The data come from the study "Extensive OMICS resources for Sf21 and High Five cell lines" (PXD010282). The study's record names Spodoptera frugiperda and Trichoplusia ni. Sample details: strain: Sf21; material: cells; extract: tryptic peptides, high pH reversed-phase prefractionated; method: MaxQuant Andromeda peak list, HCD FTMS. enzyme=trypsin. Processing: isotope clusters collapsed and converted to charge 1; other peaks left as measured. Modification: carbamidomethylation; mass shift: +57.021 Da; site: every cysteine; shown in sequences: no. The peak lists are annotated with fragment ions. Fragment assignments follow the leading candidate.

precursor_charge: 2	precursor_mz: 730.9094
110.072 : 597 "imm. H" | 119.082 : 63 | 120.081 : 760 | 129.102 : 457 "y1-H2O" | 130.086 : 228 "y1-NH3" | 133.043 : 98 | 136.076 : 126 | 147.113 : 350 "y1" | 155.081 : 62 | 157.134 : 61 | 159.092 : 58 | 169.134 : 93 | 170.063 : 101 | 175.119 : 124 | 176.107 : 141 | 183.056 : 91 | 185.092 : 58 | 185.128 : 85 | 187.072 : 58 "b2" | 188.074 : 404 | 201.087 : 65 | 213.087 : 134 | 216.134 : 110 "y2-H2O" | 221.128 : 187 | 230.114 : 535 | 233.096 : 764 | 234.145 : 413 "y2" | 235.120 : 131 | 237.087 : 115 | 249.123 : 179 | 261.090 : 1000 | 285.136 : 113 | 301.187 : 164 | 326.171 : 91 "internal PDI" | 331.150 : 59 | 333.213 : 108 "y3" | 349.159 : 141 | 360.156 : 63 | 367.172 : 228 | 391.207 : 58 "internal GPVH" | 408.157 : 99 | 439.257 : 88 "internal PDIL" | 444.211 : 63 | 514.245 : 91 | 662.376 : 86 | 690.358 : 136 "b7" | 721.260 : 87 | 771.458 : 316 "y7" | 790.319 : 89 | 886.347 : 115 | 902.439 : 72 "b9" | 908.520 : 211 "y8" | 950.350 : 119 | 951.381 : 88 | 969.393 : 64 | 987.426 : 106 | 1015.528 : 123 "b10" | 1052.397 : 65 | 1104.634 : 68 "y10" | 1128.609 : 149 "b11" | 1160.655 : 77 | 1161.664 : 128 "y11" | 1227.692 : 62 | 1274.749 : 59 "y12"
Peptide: ADIGPVHPDILVSK
Certainty: 0.99
Intensity explained: 34%
Bond coverage: 10 of 13
Cleavage: one end was not made by the enzyme